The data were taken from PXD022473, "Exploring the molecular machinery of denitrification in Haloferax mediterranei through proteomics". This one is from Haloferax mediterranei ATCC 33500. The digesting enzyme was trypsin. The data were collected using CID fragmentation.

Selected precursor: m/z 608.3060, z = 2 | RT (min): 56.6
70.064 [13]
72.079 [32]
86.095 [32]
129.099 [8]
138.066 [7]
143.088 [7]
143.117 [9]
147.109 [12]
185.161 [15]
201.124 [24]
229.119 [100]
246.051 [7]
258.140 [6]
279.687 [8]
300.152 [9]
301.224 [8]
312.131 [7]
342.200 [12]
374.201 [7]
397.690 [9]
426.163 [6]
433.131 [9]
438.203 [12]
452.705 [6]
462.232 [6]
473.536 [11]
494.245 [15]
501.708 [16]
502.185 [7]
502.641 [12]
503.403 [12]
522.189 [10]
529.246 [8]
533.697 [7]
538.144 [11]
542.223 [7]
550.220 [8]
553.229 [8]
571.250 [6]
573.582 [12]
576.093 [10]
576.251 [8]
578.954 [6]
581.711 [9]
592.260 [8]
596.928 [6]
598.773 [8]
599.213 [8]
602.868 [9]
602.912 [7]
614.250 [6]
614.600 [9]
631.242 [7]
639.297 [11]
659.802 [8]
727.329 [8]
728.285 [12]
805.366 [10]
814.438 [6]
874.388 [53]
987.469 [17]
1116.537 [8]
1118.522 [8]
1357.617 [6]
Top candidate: VELPDEAWEK - 0.90
Elemental formula: C55H82N12O19 | Mass error: +12.8 ppm | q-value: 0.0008 | Source protein: Probable histidine ammonia-lyase (hutH, I3RB43) | Position in protein: 32-41 | Protein's organism: Haloferax mediterranei | Precursor neutral mass: 1214.597 Da | Residues the ladder does not order: P4-A7, W8-E9
What each peak is: P immonium = 70.064; V immonium = 72.079; L/I immonium = 86.095; y1 = 147.109; a2 = 201.124; b2 = 229.119; y2-H2O = 258.140; b3 = 342.200; y3 = 462.232; y8^2 = 494.245; internal PDEAWE = 728.285; y7 = 874.388; y8 = 987.469; y9 = 1116.537